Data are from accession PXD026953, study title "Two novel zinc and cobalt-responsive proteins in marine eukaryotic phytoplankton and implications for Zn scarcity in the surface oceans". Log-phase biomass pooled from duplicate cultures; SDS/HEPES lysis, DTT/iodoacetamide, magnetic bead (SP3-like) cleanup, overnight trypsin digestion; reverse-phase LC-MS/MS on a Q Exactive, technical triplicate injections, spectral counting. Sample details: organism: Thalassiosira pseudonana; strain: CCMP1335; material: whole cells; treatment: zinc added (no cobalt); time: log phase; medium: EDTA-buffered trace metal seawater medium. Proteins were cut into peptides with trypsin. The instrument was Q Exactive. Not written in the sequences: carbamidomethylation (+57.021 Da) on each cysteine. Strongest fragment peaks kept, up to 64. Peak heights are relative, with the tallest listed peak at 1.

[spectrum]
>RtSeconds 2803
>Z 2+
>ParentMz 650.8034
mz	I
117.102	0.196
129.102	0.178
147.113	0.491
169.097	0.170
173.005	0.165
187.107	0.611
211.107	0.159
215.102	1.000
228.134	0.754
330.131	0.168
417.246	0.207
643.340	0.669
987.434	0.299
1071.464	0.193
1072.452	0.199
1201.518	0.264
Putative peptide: VDVDDNPEAAQK
Reliability: very strong
Modifications: none; Molecular formula: C53H85N15O23; Theoretical neutral mass: 1299.5943 Da; Precursor error: -1.6 ppm; Matched intensity: 63%; Bonds covered: 5 of 11; Measured neutral mass: 1299.592 Da
Identified fragments: 129.102 is y1-18; 147.113 is y1; 187.107 is a2; 215.102 is b2; 330.131 is internal DVD; 417.246 is y4; 643.340 is y6; 987.434 is y9